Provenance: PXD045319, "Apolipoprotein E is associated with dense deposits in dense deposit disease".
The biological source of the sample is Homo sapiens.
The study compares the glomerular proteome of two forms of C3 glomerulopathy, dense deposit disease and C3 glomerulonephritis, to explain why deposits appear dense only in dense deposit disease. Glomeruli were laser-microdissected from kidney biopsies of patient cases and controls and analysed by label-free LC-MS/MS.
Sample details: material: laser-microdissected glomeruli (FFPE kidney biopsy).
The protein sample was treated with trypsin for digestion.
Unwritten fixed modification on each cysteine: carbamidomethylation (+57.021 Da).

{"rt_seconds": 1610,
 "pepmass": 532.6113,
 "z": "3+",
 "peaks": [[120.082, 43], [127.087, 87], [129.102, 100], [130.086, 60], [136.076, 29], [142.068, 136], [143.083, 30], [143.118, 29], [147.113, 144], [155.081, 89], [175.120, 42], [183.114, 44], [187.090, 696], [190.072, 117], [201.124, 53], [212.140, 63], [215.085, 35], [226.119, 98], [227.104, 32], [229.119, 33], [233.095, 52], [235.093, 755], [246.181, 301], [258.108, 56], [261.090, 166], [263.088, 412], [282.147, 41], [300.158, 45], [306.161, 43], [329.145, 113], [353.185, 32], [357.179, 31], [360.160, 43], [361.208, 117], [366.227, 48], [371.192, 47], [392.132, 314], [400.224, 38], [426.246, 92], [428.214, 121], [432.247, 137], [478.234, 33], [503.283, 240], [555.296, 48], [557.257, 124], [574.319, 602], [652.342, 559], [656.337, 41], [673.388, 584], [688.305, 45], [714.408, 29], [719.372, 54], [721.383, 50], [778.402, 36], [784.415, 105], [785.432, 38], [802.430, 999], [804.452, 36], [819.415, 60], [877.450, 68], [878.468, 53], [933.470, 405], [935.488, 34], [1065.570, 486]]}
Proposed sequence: GPPPELQPQPEGPPR, probability 0.90
Chemical formula: C71H110N20O22
Calculated monoisotopic mass: 1594.8104 Da
Intensity explained: 12%
Cleavages seen: 7 of 14
Organism: Homo sapiens
Neutral mass: 1594.812 Da
Residues the ladder does not order: G1-P2, P3-E5, L6-Q7, P8-Q9, G12-P14
Fragment annotation: 127.087: a2, 155.081: b2, 175.120: y1, 426.246: y4, 478.234: b5, 555.296: y5, 652.342: y6, 719.372: b7, 721.383: y13 2+, 877.450: y8
Further peaks fit a co-eluting peptide: MMEVAAADVK (2+), giving 147.113: y1, 246.181: y2, 263.088: b2, 361.208: y3, 392.132: b3, 432.247: y4, 503.283: y5, 574.319: y6, 673.388: y7, 802.430: y8, 933.470: y9